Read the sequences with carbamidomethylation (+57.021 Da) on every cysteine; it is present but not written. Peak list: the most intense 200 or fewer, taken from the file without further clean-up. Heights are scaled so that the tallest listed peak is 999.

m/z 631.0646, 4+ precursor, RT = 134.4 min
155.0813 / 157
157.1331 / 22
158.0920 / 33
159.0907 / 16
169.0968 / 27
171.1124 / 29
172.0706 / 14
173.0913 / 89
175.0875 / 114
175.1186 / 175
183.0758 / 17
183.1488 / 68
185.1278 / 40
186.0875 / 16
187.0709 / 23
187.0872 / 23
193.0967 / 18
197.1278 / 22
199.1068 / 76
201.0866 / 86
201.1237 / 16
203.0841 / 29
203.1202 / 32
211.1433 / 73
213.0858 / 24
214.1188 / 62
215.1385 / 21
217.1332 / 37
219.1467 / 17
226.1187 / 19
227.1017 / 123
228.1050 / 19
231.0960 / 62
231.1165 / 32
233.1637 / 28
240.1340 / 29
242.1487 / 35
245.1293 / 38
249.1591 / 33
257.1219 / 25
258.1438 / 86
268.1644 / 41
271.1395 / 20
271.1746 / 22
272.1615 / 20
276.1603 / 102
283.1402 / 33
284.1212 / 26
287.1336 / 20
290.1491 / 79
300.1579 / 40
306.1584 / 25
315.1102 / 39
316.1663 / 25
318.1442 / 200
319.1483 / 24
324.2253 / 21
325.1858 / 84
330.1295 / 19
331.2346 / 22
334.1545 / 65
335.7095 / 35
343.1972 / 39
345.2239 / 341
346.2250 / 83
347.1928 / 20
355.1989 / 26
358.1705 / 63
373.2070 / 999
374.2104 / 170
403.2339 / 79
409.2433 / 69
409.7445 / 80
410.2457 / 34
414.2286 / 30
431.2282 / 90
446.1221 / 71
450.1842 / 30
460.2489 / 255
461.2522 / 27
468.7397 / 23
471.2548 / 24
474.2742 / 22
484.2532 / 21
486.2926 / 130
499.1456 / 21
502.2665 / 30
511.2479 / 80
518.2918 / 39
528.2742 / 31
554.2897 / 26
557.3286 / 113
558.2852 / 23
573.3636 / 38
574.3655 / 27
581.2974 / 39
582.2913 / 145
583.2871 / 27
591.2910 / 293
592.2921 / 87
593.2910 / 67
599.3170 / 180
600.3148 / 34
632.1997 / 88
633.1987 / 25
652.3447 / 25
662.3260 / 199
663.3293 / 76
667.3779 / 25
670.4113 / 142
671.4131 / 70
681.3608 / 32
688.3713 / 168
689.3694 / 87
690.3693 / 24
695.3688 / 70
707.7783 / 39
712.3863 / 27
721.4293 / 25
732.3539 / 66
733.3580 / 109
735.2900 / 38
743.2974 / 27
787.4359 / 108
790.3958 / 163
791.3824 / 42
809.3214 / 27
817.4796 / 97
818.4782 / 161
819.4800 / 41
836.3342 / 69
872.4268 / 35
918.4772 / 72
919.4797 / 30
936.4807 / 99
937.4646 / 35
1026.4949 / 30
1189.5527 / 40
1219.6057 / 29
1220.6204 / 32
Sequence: AGITANAICPGYIATEMVMAIPEK
Match probability: 99%
Modified residues: only the fixed ones
Precursor mass error: -5.3 ppm
Explained intensity: 38%
Taxon: Ruegeria pomeroyi
Observed mass: 2520.229 Da
Peak identities:
242.1487 → b3+
257.1219 → internal ANA
258.1438 → y2-H2O+
272.1615 → internal GIT
276.1603 → y2+
287.1336 → internal TAN
315.1102 → internal CPG
316.1663 → internal MAI
318.1442 → internal PGY
319.1483 → internal PGY iso1
325.1858 → b4-H2O+
343.1972 → b4+
355.1989 → y3-H2O+
358.1705 → internal TANA
373.2070 → y3+
374.2104 → y3+ iso1
414.2286 → b5+
431.2282 → internal PGYI
486.2926 → y4+
502.2665 → internal PGYIA
511.2479 → b6-NH3+
528.2742 → b6+
557.3286 → y5+
581.2974 → b7-H2O+
582.2913 → b7-NH3+
599.3170 → b7+
600.3148 → b7+ iso1
688.3713 → y6+
689.3694 → y6+ iso1
690.3693 → y6+ iso2
695.3688 → b8-NH3+
712.3863 → b8+
787.4359 → y7+
872.4268 → b9+
918.4772 → y8+
919.4797 → y8+ iso1
1026.4949 → b11+
1189.5527 → b12+
1219.6057 → y11+

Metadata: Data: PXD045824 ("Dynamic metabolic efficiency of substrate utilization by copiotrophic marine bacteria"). Species listed for the study: Alteromonas macleodii and Ruegeria pomeroyi DSS-3. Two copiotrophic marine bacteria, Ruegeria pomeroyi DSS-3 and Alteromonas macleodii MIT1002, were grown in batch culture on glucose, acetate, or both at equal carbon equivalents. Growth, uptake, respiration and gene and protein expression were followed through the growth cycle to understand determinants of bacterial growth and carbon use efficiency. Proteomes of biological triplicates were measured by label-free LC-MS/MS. Recorded for this sample: strain: DSS-3; material: cells; medium: acetate. The proteins had been digested by trypsin. Data were collected on Orbitrap Fusion.